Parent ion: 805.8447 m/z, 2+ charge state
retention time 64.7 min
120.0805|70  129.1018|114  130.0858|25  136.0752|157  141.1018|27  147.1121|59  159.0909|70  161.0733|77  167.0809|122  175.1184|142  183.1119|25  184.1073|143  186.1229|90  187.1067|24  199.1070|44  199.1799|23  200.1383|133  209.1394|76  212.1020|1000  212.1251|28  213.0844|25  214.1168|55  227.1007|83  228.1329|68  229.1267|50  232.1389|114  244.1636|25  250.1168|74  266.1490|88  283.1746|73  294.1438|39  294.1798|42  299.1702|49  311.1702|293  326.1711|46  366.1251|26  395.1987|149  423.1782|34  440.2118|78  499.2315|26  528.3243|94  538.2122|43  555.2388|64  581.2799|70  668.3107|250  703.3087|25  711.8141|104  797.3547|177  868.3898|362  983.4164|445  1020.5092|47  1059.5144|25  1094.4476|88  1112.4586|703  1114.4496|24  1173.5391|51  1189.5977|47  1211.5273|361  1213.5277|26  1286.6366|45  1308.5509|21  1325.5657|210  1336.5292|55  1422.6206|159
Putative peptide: GMPNVEDAESWYGR (0.99)
Modified residues: none; Formula: C69H99N19O24S; Theoretical neutral mass: 1609.6831 Da; Precursor mass error: -5.1 ppm; Matched intensity: 73%; Bonds covered: 12 of 13; Organism: Mus musculus; Neutral mass: 1609.675 Da
Ion assignments: 136.0752 is imm Y, 159.0909 is imm W, 161.0733 is a2, 175.1184 is y1, 184.1073 is internal-PN-CO, 186.1229 is internal-NV-CO, 212.1020 is internal-PN, 214.1168 is internal-NV, 232.1389 is y2, 311.1702 is internal-PNV, 395.1987 is y3, 440.2118 is internal-PNVE, 499.2315 is b5, 555.2388 is internal-PNVED, 581.2799 is y4, 668.3107 is y5, 711.8141 is y12++, 797.3547 is y6, 868.3898 is y7, 983.4164 is y8, 1094.4476 is y9-H2O, 1112.4586 is y9, 1211.5273 is y10, 1308.5509 is y11-NH3, 1325.5657 is y11, 1422.6206 is y12

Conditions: The sample was sourced from Mus musculus. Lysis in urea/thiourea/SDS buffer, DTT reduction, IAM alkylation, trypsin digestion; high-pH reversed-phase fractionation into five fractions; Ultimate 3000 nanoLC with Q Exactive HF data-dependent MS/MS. Conditions of this sample: material: male germ cells; fraction: fraction 1. Digestion: trypsin. Which instrument and fragmentation? Q Exactive HF and HCD.